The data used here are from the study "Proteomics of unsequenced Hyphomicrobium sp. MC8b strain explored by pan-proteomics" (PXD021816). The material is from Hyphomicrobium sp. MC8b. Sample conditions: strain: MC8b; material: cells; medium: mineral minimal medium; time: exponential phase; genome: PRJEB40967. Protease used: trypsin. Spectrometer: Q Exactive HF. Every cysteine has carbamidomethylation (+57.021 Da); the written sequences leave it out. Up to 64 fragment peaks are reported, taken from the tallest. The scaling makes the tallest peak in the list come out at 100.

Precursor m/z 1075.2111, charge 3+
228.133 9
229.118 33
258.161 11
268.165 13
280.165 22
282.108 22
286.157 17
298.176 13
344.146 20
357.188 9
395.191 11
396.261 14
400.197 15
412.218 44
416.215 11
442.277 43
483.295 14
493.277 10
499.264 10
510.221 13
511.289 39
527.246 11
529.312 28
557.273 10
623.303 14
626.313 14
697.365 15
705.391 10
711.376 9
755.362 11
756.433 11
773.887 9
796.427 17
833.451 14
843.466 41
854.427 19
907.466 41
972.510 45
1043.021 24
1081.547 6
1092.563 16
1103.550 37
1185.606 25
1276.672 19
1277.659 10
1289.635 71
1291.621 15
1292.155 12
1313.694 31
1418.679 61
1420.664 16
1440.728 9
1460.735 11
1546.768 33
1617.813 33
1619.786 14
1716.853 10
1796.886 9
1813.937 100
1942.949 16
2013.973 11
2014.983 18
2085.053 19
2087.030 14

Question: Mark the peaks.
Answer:
- y4, 442.277
- y5 +S, 529.312
- y7 +NL, 756.433
- y10 +M(ox)EA, 1103.550
- y11 +W, 1289.635
- y12 +E, 1418.679
- y13 +K, 1546.768
- y13++, 773.887
- y14 +A, 1617.813
- y15 +V, 1716.853
- y16 +P, 1813.937
- y16++, 907.466
- y17 +E, 1942.949
- y18 +A, 2013.973
- y19 +A, 2085.053
- y19++, 1043.021
- y20++ +V, 1092.563
- y21++ +W, 1185.606
- y23++ +NV, 1292.155
- y26++ +PSL, 1440.728
- b2 +DL, 229.118
- b3 +D, 344.146
- b7, 755.362
- b8 +V, 854.427
- b23++, 1291.621
- y5-H2O, 511.289
- y16-NH3, 1796.886
- b5-H2O, 510.221
- b6-H2O, 623.303
- int LN, 228.133
- int VW-CO, 258.161
- int PVA, 268.165
- int PSL-H2O, 280.165
- int VW, 286.157
- int PSL, 298.176
- int PVAK, 396.261
- int NVW, 400.197
- int PSLN, 412.218
- int NVWV, 499.264
- int PSLNVW, 697.365
- y18 isotope, 2014.983

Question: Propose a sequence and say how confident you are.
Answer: DLDPSLNVWVAAEPVAKEWM(ox)EANLSPLGR
Posterior probability: 99%

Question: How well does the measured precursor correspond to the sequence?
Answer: The calculated m/z comes out at 1075.2079, for an error of +3.0 ppm.